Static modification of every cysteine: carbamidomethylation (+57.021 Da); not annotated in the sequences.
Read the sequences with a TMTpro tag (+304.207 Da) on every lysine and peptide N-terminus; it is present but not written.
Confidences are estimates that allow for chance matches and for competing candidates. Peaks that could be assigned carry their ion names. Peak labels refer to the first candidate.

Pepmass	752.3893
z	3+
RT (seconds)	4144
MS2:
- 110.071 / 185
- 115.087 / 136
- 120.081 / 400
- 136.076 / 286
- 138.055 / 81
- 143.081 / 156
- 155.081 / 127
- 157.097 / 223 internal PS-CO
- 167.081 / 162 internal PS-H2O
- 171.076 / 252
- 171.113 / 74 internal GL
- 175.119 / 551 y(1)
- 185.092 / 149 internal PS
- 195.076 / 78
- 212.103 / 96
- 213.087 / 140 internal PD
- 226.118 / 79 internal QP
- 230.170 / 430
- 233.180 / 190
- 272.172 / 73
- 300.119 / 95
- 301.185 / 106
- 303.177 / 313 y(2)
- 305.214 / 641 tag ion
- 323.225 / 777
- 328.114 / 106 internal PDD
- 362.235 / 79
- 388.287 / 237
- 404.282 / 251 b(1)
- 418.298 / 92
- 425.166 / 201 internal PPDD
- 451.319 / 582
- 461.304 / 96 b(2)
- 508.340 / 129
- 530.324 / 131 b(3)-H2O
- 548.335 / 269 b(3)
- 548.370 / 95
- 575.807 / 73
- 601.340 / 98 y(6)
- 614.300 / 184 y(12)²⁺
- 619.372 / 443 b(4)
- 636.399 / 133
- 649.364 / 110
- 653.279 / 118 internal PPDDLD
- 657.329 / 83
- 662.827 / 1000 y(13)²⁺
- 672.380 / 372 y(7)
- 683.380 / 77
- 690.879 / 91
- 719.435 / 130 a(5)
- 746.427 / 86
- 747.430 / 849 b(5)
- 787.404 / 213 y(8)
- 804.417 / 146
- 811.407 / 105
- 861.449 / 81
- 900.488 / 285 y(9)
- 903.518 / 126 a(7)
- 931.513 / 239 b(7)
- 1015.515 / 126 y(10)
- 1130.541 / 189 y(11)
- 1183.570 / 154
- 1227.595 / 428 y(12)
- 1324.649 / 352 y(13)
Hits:
1) VGSAQPSPPDDLDAGGLAQR [0.99]
Modified residues: only the fixed ones
Formula: C89[13C]7H156N26[15N]2O34
Precursor mass error: -2.4 ppm
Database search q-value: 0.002
Species: Homo sapiens

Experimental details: Sample species: Homo sapiens. Proteins were proteolysed with trypsin. The instrument was Orbitrap Exploris 480, and the fragmentation method was HCD.